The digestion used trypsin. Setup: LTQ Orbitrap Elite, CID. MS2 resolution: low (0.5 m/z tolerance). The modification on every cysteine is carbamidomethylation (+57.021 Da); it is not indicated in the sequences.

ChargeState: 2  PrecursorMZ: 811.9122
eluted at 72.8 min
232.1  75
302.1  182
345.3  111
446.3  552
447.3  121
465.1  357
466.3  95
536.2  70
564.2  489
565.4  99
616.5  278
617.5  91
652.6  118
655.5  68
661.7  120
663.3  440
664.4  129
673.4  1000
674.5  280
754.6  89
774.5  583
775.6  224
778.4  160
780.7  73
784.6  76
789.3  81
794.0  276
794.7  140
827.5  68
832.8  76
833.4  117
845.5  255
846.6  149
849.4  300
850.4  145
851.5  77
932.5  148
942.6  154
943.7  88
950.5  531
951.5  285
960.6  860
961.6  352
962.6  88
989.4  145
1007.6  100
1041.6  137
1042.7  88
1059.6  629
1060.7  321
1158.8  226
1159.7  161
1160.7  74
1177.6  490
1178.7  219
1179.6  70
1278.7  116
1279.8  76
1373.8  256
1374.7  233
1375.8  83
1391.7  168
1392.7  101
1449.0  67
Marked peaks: 232.1 -> y2+ +GR; 345.3 -> y3+ +L; 446.3 -> y4+ +T; 616.5 -> y5+ +K[+42.0106]; 673.4 -> y6+ +G; 774.5 -> y7+ +T; 845.5 -> y8+ +A; 960.6 -> y9+ +D; 1059.6 -> y10+ +V; 1158.8 -> y11+ +V; 754.6 -> y13++ +WY; 302.1 -> b2+ +DW; 465.1 -> b3+ +Y; 564.2 -> b4+ +V; 663.3 -> b5+ +V; 778.4 -> b6+ +D; 849.4 -> b7+ +A; 950.5 -> b8+ +T; 1007.6 -> b9+ +G; 1177.6 -> b10+ +K[+42.0106]; 1278.7 -> b11+ +T; 1391.7 -> b12+ +L; 655.5 -> y6-H2O+; 827.5 -> y8-H2O+; 942.6 -> y9-H2O+; 1041.6 -> y10-H2O+; 932.5 -> b8-H2O+; 989.4 -> b9-H2O+; 1373.8 -> b12-H2O+; 536.2 -> a4+; 447.3 -> y4+ 13C; 466.3 -> b3+ 13C; 565.4 -> b4+ 13C; 617.5 -> y5+ 13C; 664.4 -> b5+ 13C; 674.5 -> y6+ 13C; 775.6 -> y7+ 13C; 846.6 -> y8+ 13C; 850.4 -> b7+ 13C; 943.7 -> y9-H2O+ 13C; 951.5 -> b8+ 13C; 961.6 -> y9+ 13C; 1042.7 -> y10-H2O+ 13C; 1060.7 -> y10+ 13C; 1159.7 -> y11+ 13C; 1178.7 -> b10+ 13C; 1279.8 -> b11+ 13C; 1392.7 -> b12+ 13C
Suggested sequence: DWYVVDATGK[+42.0106]TLGR
Chance of being right: 0.99
PTMs: acetylation on K10
Chemical formula: C73H111N19O23
Monoisotopic mass: 1621.8100 Da
Share of listed intensity explained: 87%
Backbone bonds with an ion: 12 of 13
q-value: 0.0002
Measured neutral mass: 1621.810 Da
Residues the ladder does not order: G13-R14